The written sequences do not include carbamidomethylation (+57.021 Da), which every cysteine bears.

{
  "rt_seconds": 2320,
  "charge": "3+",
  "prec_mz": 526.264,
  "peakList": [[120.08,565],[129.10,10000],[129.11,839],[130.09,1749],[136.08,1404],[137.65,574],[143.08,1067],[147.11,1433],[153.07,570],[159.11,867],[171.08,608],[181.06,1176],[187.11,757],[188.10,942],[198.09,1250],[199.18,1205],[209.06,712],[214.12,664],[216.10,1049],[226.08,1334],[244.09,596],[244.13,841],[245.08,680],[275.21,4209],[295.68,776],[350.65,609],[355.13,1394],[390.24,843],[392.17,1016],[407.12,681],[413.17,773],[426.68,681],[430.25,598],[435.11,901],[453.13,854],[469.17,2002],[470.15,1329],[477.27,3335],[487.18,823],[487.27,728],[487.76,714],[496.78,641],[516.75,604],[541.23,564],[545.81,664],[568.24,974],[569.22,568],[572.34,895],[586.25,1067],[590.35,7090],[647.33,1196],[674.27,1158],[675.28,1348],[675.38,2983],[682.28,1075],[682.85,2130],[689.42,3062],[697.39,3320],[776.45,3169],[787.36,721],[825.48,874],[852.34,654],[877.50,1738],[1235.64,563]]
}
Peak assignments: y1 at 147.11, y2 at 275.21, y3 at 390.24, y4 at 477.27, y5 at 590.35, y5^2+ at 295.68, y6 at 689.42, y7 at 776.45, y8 at 877.50, y10^2+ at 545.81, b4 at 487.18, b5 at 586.25, y1-H2O at 129.10, y1-NH3 at 130.09, y3-NH3^2+ at 187.11, y5-H2O at 572.34, y8-H2O^2+ at 430.25, y9-H2O^2+ at 487.27, y9-NH3^2+ at 487.76, b2-NH3 at 226.08, b3-NH3 at 355.13, b4-H2O at 469.17, b4-NH3 at 470.15, b5-H2O at 568.24, b5-NH3 at 569.22, b6-H2O at 682.28, internal NT-CO at 188.10, internal NT-H2O at 198.09, internal VN at 214.12, internal NT at 216.10, internal NE at 244.09, internal DK at 244.13, internal ED at 245.08
Top hit: QNEDVNTSVLSDKK, near certain, 99%
Mods: none; Chemical formula: C64H109N19O27; Calculated monoisotopic mass: 1575.7740 Da; Intensity explained: 65%; Cleavages seen: 10 of 13; Residues the ladder does not order: Q1-D4

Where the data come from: The sample was sourced from Trichoplusia ni. Experimental condition: strain: High Five cells; material: purified recombinant human UBR4/KCMF1/CALM1 complex with copurified insect proteins; extract: HisTrap affinity and size-exclusion purification. The digesting enzyme was trypsin. How were the spectra acquired? On Orbitrap Exploris 480, using HCD.